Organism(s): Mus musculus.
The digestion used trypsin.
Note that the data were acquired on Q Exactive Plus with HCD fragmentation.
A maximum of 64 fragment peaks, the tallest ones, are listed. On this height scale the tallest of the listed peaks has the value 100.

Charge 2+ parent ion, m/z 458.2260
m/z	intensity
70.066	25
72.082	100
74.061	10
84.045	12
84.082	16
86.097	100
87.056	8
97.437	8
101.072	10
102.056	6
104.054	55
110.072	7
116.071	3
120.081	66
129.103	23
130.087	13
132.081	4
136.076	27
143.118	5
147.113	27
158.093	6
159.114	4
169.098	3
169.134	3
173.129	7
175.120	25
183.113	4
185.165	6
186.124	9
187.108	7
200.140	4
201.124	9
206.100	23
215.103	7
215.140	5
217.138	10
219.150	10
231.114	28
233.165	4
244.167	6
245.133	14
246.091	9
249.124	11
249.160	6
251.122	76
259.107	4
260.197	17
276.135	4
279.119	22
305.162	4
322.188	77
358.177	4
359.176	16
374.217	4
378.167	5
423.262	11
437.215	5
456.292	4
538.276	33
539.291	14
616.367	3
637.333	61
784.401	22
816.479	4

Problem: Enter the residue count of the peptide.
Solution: Number of residues: 7.

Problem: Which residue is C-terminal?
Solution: Arginine, i.e. R.

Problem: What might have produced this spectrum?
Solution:
#1 MFVTDFR | 98%

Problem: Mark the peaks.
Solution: immonium V = 72.082; immonium T = 74.061; immonium M = 104.054; immonium F = 120.081; y(1)-NH3 = 158.093; internal VT-CO = 173.129; y(1) = 175.120; internal VT-H2O = 183.113; internal VT = 201.124; a(2) = 251.122; b(2) = 279.119; y(2)-NH3 = 305.162; y(2) = 322.188; y(3) = 437.215; y(5) = 637.333; y(6) = 784.401